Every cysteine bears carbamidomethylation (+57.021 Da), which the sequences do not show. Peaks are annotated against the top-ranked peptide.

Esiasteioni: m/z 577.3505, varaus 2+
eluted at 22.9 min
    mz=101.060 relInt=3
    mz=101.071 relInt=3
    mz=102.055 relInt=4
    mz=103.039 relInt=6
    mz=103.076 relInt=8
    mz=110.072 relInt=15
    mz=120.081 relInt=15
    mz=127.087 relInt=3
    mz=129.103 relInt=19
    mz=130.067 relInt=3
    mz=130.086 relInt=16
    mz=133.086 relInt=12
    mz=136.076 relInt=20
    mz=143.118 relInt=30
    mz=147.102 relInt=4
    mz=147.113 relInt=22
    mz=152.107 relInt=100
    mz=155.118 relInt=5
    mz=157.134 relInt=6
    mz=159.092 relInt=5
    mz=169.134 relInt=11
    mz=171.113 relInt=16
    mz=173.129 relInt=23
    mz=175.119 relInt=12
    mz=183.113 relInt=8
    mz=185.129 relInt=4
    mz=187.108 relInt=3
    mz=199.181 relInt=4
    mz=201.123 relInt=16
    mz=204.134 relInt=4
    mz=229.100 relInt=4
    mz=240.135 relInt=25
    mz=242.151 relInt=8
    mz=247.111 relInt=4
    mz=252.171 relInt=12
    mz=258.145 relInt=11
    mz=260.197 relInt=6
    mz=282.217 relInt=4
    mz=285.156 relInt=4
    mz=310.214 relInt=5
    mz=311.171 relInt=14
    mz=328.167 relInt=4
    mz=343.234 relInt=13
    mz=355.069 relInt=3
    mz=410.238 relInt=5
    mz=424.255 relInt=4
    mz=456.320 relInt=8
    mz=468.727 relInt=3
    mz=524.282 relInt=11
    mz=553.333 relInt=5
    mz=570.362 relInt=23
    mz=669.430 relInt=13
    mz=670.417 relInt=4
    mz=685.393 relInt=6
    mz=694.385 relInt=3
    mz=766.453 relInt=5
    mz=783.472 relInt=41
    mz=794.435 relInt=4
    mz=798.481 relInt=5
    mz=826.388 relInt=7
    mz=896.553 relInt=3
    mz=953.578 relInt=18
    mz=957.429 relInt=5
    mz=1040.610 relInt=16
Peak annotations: 147.113 = y1 +K, 260.197 = y2 +I, 456.320 = y3 +K(+68.03), 570.362 = y4 +N, 669.430 = y5 +V, 783.472 = y6 +N, 896.553 = y7 +I, 953.578 = y8 +G, 1040.610 = y9 +S, 201.123 = b2 +LS, 258.145 = b3 +G, 129.103 = y1-H2O, 130.086 = y1-NH3, 553.333 = y4-NH3, 766.453 = y6-NH3, 183.113 = b2-H2O, 240.135 = b3-H2O, 173.129 = a2, 285.156 = int GIN, 410.238 = int VNK(+68.03), 424.255 = int NK(+68.03)I, 524.282 = int NVNK(+68.03)
Leading candidate: LSGINVNK(+68.03)IK
Confidence in the match: confident
Modified residues: crotonylation on K8
Monoisotopic mass: 1152.6867 Da
Error: -0.2 ppm
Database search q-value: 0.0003
From protein: Ribose import permease protein RbsC (rbsC, P0AGI3)
Organism: Escherichia coli
Measured neutral mass: 1152.686 Da
Residues the ladder does not order: none

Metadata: The sample analysed here came from Escherichia coli. The study asks whether lysine crotonylation occurs in Escherichia coli and how the crotonyltransferase YjgM affects polymyxin resistance through crotonylation of PmrA. Crotonylated peptides were enriched from whole-cell protein digests and analysed by LC-MS/MS. Only one wild-type run is deposited here. Experimental condition: material: whole-cell protein; genotype: wild type; extract: crotonyl-lysine peptide enrichment. Digestion enzyme: trypsin. Data were collected with HCD fragmentation on Q Exactive.